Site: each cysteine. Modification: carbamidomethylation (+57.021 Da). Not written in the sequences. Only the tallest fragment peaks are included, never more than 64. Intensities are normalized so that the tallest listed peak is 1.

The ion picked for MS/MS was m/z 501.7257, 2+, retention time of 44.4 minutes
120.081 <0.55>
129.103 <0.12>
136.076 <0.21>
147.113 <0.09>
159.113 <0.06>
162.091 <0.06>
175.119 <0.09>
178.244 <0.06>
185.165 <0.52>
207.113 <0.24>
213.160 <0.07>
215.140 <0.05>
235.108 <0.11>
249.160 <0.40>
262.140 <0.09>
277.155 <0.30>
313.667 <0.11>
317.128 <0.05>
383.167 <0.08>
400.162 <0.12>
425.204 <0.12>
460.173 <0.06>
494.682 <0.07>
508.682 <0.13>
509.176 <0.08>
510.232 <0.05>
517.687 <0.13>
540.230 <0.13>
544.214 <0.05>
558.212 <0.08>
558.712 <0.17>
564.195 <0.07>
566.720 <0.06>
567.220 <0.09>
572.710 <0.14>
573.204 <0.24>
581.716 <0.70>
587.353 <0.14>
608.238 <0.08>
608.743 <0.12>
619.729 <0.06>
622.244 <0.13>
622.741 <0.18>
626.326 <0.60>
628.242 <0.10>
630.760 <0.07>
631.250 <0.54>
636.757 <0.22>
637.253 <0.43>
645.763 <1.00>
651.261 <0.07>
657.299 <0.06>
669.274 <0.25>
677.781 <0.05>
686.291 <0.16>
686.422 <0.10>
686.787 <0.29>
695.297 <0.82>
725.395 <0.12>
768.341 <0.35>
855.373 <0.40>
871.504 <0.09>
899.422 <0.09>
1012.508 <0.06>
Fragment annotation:
- 147.113: y1
- 262.140: y2
- 425.204: y3
- 540.230: y4
- 669.274: y5
- 768.341: y6
- 855.373: y7
- 235.108: b2
- 129.103: y1-H2O
- 651.261: y5-H2O
- 207.113: a2
- 120.081: imm(F)
- 136.076: imm(Y)
Candidate: FSVEDYDK
Conf.: confident
Other candidates: none
Mods: none; Error: +2.6 ppm; Intensity explained: 22%; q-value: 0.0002; Termini: one end was not made by the enzyme

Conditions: Derived from Moorella thermoacetica ATCC 39073. The sample: strain: ATCC 39073. The enzyme used for digestion was trypsin. Acquisition details: instrument Orbitrap Fusion Lumos, fragmentation HCD.